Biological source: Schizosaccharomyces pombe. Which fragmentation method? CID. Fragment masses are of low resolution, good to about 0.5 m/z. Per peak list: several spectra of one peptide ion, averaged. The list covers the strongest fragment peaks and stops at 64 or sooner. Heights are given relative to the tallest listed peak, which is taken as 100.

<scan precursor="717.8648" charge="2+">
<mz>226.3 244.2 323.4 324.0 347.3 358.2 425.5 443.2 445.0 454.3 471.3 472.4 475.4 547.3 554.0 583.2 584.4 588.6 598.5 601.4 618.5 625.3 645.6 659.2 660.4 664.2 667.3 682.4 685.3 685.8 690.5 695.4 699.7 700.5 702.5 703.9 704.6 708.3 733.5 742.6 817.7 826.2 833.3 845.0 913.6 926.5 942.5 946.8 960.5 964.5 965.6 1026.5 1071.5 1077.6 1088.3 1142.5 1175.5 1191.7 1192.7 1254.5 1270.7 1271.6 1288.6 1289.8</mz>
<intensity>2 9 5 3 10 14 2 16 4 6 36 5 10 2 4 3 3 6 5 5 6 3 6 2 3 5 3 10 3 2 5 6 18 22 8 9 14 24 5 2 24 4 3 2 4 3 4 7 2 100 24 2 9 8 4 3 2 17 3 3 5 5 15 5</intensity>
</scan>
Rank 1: DQNIFDNLQSIK
How sure: near certain
Elemental formula: C62H99N17O22 | Bonds covered: 9 of 11 | From protein: SAGA complex/NuA4 acetyltransferase complex subunit Tra1 (tra1, Q9HFE8) | Location: 1048-1059 | Protein's organism: Schizosaccharomyces pombe
Annotated peaks: 244.2 (b_2) | 347.3 (y_3) | 358.2 (b_3) | 443.2 (a_4) | 454.3 (b_4-NH3) | 471.3 (b_4) | 472.4 (b_4 M+1) | 475.4 (y_4) | 601.4 (b_5-NH3) | 618.5 (b_5) | 660.4 (y_11++) | 702.5 (y_6) | 733.5 (b_6) | 817.7 (y_7) | 942.5 (b_8-H2O) | 960.5 (b_8) | 964.5 (y_8) | 965.6 (y_8 M+1) | 1071.5 (b_9-NH3) | 1077.6 (y_9) | 1191.7 (y_10) | 1192.7 (y_10 M+1) | 1270.7 (b_11-H2O) | 1288.6 (b_11)